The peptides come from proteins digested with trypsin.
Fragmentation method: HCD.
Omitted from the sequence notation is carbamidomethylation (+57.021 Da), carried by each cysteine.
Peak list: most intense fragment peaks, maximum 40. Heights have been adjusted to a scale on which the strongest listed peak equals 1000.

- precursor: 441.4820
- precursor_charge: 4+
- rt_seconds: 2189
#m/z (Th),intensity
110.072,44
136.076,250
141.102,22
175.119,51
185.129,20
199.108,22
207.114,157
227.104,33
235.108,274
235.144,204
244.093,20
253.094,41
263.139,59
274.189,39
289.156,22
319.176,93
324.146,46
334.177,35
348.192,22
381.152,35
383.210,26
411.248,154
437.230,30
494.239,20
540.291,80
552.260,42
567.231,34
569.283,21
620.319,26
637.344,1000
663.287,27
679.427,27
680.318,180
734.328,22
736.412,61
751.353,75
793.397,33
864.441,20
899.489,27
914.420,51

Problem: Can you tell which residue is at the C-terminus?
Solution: Residue: arginine (R).

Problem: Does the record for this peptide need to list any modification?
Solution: Yep: deamidation on N4.

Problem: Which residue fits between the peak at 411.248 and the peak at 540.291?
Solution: The gap amounts to 129.043; the matching residue is glutamate (E) at residue mass 129.043.

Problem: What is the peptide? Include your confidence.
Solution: LWHN(+0.98)QIAYVPEHVR
Confidence in the match: strong, 90%
Other candidates: LWHNQ(+0.98)IAYVPEHVR - very weak, 10%
Same sequence; the site is what is uncertain.

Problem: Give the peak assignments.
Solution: y1 175.119, y2 274.189, y3 411.248, y4 540.291, y5 637.344, y5++ 319.176, y6 736.412, b3 437.230, b4 552.260, b5 680.318, b6 793.397, b7 864.441, y5-NH3 620.319, b5-NH3 663.287, internal IA 185.129, internal PE-CO 199.108, internal AY-CO 207.114, internal PE 227.104, internal AY 235.108, internal YV-CO 235.144, internal N(+0.98)Q 244.093, internal HN(+0.98) 253.094, internal YV 263.139, internal WH 324.146, internal AYV 334.177, internal IAY 348.192, internal HN(+0.98)Q 381.152, internal HN(+0.98)QI 494.239, internal WHN(+0.98)Q 567.231, Imm-H 110.072, Imm-Y 136.076

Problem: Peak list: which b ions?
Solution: b3, b4, b5, b6 and b7.

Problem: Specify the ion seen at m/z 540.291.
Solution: The peak at m/z 540.291 is assigned to y4, which represents the last 4 residues (EHVR), charge 1+.

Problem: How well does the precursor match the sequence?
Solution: m/z calculated: 441.4810. Resulting error: +2.2 ppm.